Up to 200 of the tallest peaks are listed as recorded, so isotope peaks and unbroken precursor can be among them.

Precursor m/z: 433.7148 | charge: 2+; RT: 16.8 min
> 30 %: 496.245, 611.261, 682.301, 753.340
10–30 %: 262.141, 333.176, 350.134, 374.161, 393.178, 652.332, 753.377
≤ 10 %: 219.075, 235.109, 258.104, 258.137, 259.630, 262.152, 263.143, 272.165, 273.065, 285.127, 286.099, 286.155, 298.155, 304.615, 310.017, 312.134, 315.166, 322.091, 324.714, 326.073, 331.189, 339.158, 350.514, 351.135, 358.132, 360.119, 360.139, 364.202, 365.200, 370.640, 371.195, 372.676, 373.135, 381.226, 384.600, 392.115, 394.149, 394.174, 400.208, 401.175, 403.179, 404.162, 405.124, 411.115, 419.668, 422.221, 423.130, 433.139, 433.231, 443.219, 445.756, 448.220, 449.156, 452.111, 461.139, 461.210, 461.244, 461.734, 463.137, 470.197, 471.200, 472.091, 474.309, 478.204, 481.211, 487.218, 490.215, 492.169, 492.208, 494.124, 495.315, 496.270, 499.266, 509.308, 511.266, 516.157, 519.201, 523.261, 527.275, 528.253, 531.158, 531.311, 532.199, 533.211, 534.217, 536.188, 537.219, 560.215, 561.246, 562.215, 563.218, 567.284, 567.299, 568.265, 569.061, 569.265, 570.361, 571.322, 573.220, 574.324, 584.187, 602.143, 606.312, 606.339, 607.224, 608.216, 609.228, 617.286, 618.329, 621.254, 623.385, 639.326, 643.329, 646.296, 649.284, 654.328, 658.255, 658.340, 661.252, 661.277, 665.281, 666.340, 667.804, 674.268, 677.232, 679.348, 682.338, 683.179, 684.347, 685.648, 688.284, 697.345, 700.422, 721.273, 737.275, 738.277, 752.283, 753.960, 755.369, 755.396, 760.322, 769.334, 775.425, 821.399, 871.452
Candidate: LAADYADK (99%)
Mods: none
Elemental formula: C38H59N9O14
Explained intensity: 34%
Bonds covered: 6 of 7
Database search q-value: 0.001
Organism: Caulobacter vibrioides
Precursor neutral mass: 865.415 Da
Order not shown by the fragments: D7-K8
Peak identities: 262.141 y2, 333.176 y3, 496.245 y4, 611.261 y5, 682.301 y6, 753.340 y7, 371.195 b4, 315.166 y3-H2O, 665.281 y6-NH3, 350.134 internal ADY, 263.143 y2 isotope

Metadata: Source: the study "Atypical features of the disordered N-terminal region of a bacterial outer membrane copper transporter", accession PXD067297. This sample is of Caulobacter vibrioides NA1000 origin. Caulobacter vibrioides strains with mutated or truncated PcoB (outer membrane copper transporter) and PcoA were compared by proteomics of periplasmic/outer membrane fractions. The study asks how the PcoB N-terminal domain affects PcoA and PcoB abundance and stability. Sample details: strain: NA1000; medium: PYE. enzyme=trypsin. Instrument for these spectra: timsTOF Pro.